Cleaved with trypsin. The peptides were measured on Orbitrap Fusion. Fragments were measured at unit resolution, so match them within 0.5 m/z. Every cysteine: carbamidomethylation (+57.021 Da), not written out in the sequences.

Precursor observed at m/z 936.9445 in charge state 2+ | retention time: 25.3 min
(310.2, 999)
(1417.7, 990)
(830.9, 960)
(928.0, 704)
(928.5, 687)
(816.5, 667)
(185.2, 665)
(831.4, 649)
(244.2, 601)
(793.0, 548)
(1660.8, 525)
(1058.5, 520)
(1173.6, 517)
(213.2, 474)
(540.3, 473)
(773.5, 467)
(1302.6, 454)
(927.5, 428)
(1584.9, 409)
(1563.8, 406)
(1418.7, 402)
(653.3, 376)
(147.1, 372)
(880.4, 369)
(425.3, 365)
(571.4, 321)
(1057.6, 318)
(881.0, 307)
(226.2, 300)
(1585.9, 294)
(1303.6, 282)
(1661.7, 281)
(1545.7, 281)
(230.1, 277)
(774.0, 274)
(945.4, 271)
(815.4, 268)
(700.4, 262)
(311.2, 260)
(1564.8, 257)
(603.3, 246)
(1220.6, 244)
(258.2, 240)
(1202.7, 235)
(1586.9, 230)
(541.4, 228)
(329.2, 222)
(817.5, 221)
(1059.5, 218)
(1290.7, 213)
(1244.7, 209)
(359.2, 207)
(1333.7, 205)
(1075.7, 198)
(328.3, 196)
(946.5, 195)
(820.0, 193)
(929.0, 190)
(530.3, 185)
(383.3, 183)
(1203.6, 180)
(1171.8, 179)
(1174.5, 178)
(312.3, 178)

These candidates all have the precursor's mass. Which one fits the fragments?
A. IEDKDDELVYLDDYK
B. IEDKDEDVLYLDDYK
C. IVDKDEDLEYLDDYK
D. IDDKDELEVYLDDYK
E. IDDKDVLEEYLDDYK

C, i.e. IVDKDEDLEYLDDYK.

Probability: 0.99
Peak labels: y1 at 147.1, y2 at 310.2, y3 at 425.3, y4 at 540.3, y5 at 653.3, y6 at 816.5, y7 at 945.4, y8 at 1058.5, y9 at 1173.6, y10 at 1302.6, y11 at 1417.7, y12 at 1545.7, y12^2+ at 773.5, y13 at 1660.8, y13^2+ at 830.9, y14^2+ at 880.4, b2 at 213.2, b3 at 328.3, b5 at 571.4, b6 at 700.4, b7 at 815.4, b9 at 1057.6, b10 at 1220.6, b11 at 1333.7, b13 at 1563.8, a2 at 185.2, precursor-H2O^2+ at 928.0, y4 M+1 at 541.4, y6 M+1 at 817.5, y7 M+1 at 946.5, y8 M+1 at 1059.5, y9 M+1 at 1174.5, y10 M+1 at 1303.6, y11 M+1 at 1418.7, b13 M+1 at 1564.8, y13 M+1 at 1661.7